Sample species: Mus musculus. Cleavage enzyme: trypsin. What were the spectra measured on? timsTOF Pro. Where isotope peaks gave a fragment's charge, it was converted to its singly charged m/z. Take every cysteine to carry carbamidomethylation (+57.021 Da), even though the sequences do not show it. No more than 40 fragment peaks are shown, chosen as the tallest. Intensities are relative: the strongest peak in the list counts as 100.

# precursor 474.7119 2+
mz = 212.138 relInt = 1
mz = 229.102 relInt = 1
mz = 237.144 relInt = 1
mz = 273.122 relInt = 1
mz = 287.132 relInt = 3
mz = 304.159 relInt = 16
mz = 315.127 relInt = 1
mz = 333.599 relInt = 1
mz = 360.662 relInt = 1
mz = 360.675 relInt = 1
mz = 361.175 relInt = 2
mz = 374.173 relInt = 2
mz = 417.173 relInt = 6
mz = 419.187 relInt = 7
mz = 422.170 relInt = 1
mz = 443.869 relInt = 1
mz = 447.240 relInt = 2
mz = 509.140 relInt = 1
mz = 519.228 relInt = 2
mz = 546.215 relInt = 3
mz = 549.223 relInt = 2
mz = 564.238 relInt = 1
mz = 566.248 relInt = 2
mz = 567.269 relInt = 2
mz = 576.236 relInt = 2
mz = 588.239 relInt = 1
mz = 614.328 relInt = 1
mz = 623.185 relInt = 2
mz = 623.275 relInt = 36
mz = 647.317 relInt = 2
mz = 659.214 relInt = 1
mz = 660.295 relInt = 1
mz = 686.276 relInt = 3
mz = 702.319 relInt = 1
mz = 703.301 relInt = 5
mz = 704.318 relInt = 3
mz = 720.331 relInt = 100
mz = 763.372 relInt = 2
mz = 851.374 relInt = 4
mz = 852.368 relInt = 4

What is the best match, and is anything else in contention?
PMPGFDER - very strong

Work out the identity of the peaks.
304.16 y2; 419.19 y3; 566.25 y4; 623.28 y5; 720.33 y6; 360.68 y6^2+; 851.37 y7; 229.10 b2; 287.13 y2-NH3; 549.22 y4-NH3; 702.32 y6-H2O; 703.30 y6-NH3; 417.17 int PGFD; 546.22 int PGFDE

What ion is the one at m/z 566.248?
The peak at m/z 566.248 is the ion y4, which here means the last 4 residues (FDER), charge 1+.

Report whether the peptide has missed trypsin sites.
No site was missed.